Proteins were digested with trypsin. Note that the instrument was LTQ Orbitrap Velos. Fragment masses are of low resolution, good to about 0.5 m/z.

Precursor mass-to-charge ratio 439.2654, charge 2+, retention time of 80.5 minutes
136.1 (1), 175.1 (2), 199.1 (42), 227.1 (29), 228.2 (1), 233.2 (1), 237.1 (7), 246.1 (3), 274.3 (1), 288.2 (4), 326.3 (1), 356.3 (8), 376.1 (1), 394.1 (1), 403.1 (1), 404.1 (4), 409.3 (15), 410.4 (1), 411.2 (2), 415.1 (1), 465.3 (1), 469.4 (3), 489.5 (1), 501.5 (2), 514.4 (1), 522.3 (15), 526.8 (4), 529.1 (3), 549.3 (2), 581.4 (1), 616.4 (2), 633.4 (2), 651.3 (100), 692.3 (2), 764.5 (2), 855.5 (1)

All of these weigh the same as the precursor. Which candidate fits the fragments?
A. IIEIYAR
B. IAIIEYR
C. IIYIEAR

The answer is A.

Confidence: very strong, 99%
Matched peaks: 246.1: y2, 409.3: y3, 522.3: y4, 651.3: y5, 764.5: y6, 227.1: b2, 356.3: b3, 469.4: b4, 633.4: y5-H2O, 199.1: a2, 410.4: y3+i